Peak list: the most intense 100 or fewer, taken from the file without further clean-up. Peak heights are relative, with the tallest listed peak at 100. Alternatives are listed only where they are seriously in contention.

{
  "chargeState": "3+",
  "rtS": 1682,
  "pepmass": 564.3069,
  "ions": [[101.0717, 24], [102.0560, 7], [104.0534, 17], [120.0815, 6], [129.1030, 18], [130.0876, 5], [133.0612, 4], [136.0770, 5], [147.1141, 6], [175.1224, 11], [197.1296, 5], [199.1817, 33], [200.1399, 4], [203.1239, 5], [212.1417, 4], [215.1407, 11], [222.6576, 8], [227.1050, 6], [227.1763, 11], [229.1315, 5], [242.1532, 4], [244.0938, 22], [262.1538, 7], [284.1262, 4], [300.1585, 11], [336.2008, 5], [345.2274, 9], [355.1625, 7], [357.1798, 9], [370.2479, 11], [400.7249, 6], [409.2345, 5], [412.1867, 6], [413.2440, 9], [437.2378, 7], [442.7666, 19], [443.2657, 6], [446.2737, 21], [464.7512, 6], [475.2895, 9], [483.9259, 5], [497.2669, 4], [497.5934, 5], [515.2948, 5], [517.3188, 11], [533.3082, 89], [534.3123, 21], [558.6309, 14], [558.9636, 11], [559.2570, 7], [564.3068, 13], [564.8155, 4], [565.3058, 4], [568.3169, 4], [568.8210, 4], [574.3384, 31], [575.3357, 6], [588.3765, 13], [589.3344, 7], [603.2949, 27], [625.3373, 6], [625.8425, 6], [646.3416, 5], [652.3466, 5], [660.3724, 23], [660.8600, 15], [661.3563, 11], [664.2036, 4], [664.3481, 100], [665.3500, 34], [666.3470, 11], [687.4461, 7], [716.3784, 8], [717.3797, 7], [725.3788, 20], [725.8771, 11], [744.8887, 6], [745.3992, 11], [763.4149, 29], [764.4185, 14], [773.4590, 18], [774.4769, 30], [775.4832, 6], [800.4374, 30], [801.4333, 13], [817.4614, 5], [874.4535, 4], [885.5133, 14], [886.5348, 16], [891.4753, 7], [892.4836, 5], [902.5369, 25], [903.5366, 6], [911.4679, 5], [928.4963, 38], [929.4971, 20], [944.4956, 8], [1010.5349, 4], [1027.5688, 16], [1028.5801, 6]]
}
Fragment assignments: 175.12 is y1+; 345.23 is y3+; 446.27 is y4+; 533.31 is y5+; 664.35 is y6+; 763.41 is y7+; 891.48 is y8+; 725.38 is y13++; 370.25 is b3+; 517.32 is b4+; 574.34 is b5+; 336.20 is b6++; 800.44 is b7+; 400.72 is b7++; 928.50 is b8+; 464.75 is b8++; 1027.57 is b9+; 229.13 is y2-NH3+; 515.29 is y5-H2O+; 646.34 is y6-H2O+; 745.40 is y7-H2O+; 874.45 is y8-NH3+; 437.24 is y8-H2O++; 911.47 is b8-NH3+; 1010.53 is b9-NH3+; 558.63 is prec-NH3+++; 564.31 is prec+++; 227.11 is int. PE; 242.15 is int. LQ; 284.13 is int. GPE; 355.16 is int. PEQ; 357.18 is int. EQV; 412.19 is int. GPEQ; 101.07 is Q immonium; 102.06 is E immonium; 104.05 is M immonium; 120.08 is F immonium; 534.31 is y5+ 13C; 558.96 is prec-NH3+++ 13C; 665.35 is y6+ 13C; 666.35 is y6+ 13C2; 725.88 is y13++ 13C; 764.42 is y7+ 13C; 892.48 is y8+ 13C; 929.50 is b8+ 13C; 1028.58 is b9+ 13C
Proposed peptides:
- KLQFGPEQVMSTVAR (high, 99%)
PTMs: none
Chemical formula: C74H123N21O22S
Precursor mass error: +6.9 ppm
Matched intensity: 58%
Backbone bonds with an ion: 12 of 14
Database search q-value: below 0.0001
Source protein: Beta-ketoacyl-[acyl-carrier-protein] synthase III (fabH, A0A4P6HM95)
Position in protein: 270-284
Neutral mass: 1689.899 Da
Order not shown by the fragments: K1-L2, V13-A14
Further peaks fit a co-eluting peptide: IADLIPAMER [z=2] - 300.16 is b3+; 413.24 is b4+; 603.29 is y5+; 716.38 is y6+; 944.50 is y8+

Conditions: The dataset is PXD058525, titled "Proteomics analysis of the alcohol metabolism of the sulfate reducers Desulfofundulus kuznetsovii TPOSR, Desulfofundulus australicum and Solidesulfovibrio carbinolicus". Experimental condition: material: cells; genotype: wild type; treatment: electron donor: ethanol; dose: 20 mM; medium: sulfate basal medium with cobalt and vitamin B12; time: mid-exponential phase. Digest: trypsin. The measurements used Orbitrap Exploris 480 as the mass spectrometer and HCD for fragmentation.